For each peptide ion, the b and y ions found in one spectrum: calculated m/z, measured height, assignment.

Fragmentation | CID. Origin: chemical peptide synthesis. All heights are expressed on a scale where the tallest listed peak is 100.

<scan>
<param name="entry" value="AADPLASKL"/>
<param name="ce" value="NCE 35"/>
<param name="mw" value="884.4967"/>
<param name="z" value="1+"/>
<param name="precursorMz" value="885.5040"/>
<MZ>258.1085 260.1969 347.2289 355.1612 418.2660 468.2453 531.3501 539.2824 626.3144 628.4028 743.4298 754.4094 814.4669</MZ>
<height>1 1 4 1 5 5 1 23 31 100 5 10 1</height>
<ion>"b3" "y2" "y3" "b4" "y4" "b5" "y5" "b6" "b7" "y6" "y7" "b8" "y8"</ion>
</scan>

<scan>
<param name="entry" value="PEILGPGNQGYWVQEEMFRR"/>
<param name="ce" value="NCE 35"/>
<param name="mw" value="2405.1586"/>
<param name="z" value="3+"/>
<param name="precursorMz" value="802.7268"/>
<MZ>227.1026 239.6479 331.2201 340.1867 369.6894 434.2107 453.2708 478.2885 498.2400 510.2922 547.7742 607.3450 609.3290 664.3665 722.3455 738.3716 750.8563 814.8856 867.4141 871.9070 900.4177 906.4680 948.9442 963.4894 995.4727 1094.5411 1126.5527 1280.6205 1312.6321 1411.7004 1797.8442</MZ>
<height>3 1 1 20 2 1 9 1 1 5 1 2 1 4 5 6 6 1 1 5 6 2 100 3 1 1 1 1 1 1 1</height>
<ion>"b2" "y3++" "y2" "b3" "y5++" "y6++" "b4" "y3" "y7++" "b5" "y8++" "b6" "y4" "b7" "y10++" "y5" "y11++" "y12++" "y6" "y13++" "y14++" "b9" "y15++" "b10" "y7" "y8" "b11" "y9" "b12" "b13" "b16"</ion>
</scan>

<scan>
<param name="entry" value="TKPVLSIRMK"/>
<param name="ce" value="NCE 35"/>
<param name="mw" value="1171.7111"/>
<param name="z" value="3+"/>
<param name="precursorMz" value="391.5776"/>
<MZ>147.1128 164.1050 230.1499 270.1812 274.1729 278.1533 313.6972 317.6889 327.2027 374.2309 423.7651 426.2711 434.2544 448.2898 472.2915 513.8101 536.3390 539.3552 547.3384 626.3872 634.3705 747.4545 846.5229</MZ>
<height>1 1 6 1 1 1 1 1 1 2 1 1 1 1 100 2 1 1 1 1 3 3 1</height>
<ion>"y1" "b3++" "b2" "b5++" "y4++" "y2" "b6++" "y5++" "b3" "y6++" "y7++" "b4" "y3" "b8++" "y8++" "b9++" "y9++" "b5" "y4" "b6" "y5" "y6" "y7"</ion>
</scan>

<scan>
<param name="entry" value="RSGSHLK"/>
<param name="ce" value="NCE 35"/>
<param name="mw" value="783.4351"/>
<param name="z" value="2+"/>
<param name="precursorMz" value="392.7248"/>
<MZ>147.1128 244.1404 260.1969 263.1300 271.1583 301.1619 314.6743 319.6721 388.1939 397.2558 484.2878 525.2528 541.3093 628.3413 638.3369</MZ>
<height>22 3 23 41 1 2 9 25 1 1 1 86 7 4 100</height>
<ion>"y1" "b2" "y2" "b5++" "y5++" "b3" "y6++" "b6++" "b4" "y3" "y4" "b5" "y5" "y6" "b6"</ion>
</scan>